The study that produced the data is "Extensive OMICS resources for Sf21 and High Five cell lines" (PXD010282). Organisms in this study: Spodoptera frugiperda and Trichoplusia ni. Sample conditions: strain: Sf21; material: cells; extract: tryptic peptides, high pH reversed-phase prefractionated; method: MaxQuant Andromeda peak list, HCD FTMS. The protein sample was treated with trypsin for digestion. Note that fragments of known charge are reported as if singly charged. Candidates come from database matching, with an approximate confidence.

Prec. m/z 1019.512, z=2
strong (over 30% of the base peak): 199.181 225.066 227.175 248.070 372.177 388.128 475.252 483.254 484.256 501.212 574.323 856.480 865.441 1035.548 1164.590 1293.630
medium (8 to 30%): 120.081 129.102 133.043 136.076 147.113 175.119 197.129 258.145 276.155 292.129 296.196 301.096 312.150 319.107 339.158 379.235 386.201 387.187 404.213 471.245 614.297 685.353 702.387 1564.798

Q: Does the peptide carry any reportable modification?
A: Yes, list carbamidomethylation on C4.

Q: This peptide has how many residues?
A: 18 residues in total.

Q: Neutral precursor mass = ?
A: It comes to 2037.009 Da, via (m/z − 1.00728) × 2.

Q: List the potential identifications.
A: LLSC[Carbamidomethyl]GTIEEGIYQVAQEK
Conf.: confident, 99%

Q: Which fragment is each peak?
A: 147.113 y1; 276.155 y2; 404.213 y3; 475.252 y4; 574.323 y5; 865.441 y7; 1035.548 y9; 1164.590 y10; 1293.630 y11; 1564.798 y14; 227.175 b2; 129.102 y1-H2O; 258.145 y2-H2O; 386.201 y3-H2O; 387.187 y3-NH3; 685.353 y6-NH3; 296.196 b3-H2O; 614.297 b6-H2O; 199.181 a2; 248.070 int SC[Carbamidomethyl]; 292.129 int YQ; 301.096 int C[Carbamidomethyl]GT-H2O; 319.107 int C[Carbamidomethyl]GT; 372.177 int IEE; 133.043 immonium C(cam); 136.076 immonium Y